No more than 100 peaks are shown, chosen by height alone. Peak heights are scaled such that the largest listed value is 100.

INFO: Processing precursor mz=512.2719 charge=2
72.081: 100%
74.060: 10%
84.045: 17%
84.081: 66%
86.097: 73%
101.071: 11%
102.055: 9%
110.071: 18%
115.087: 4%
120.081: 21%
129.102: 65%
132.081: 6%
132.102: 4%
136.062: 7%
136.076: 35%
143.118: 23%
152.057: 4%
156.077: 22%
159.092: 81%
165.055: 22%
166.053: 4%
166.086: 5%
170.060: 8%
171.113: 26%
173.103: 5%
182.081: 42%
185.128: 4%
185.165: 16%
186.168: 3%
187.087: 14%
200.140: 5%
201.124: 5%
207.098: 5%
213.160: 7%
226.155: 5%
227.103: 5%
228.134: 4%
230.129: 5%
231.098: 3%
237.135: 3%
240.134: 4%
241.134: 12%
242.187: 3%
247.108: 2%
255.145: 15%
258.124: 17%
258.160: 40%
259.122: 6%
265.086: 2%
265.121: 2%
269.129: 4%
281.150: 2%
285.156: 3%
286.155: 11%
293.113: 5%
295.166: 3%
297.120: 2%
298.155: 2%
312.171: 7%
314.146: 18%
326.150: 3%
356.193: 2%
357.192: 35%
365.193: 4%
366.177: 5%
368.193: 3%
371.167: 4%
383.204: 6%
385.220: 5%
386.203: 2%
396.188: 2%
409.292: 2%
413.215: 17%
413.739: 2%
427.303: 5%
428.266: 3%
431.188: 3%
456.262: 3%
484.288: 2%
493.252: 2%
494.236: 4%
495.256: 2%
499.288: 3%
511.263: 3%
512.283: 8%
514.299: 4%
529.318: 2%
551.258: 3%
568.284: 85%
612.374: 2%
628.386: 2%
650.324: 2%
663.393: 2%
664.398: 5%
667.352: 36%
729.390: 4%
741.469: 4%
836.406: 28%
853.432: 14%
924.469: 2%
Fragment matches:
  72.081 V immonium
  568.284 y5
  159.092 W immonium
  258.160 WV-CO internal
  667.352 y6
  357.192 b3
  836.406 y7-NH3
  171.113 b2
  143.118 a2
  156.077 y1
  110.071 H immonium
  314.146 GQQ internal
  84.045 Q-NH3 immonium
  258.124 AW internal
  413.215 VGQQ internal
  255.145 y2
  853.432 y7
  286.155 WV internal
  101.071 Q immonium
  383.204 y3
  366.177 y3-NH3
  230.129 AW-CO internal
  200.140 QV-CO internal
  228.134 QV internal
  494.236 y4-NH3
  365.193 y3-H2O
  456.262 b4
  428.266 a4
  285.156 VGQ internal
  551.258 y5-NH3
  237.135 y2-H2O
  493.252 y4-H2O
  356.193 QQV internal
  924.469 y8
  650.324 y6-NH3
Top candidate: VAWVGQQVH 0.99
Calculated mass: 1022.5298 Da | Precursor error: -0.5 ppm | Matched intensity: 53% | Cleavages seen: 7 of 8 | From protein: ADP-ribosylation factor-like protein 6-interacting protein 1 (ARL6IP1, Q15041) | Protein positions: 148-156 | Taxon: Homo sapiens | Order not fixed by the main ion series: G5-Q6

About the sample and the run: Species listed for the study: Homo sapiens and Human immunodeficiency virus 1. Sample conditions: strain: CD4.221-C*12:02; material: B lymphoblastoid cells; treatment: HIV-1 NL4-3 PolV472A infection; genotype: virus Pol V472A mutant; time: 3 days post infection; extract: HLA class I peptides (W6/32 immunoprecipitation); fraction: even fraction pool. Proteolytic digestion was not part of the sample preparation. What were the spectra measured on? Q Exactive HF.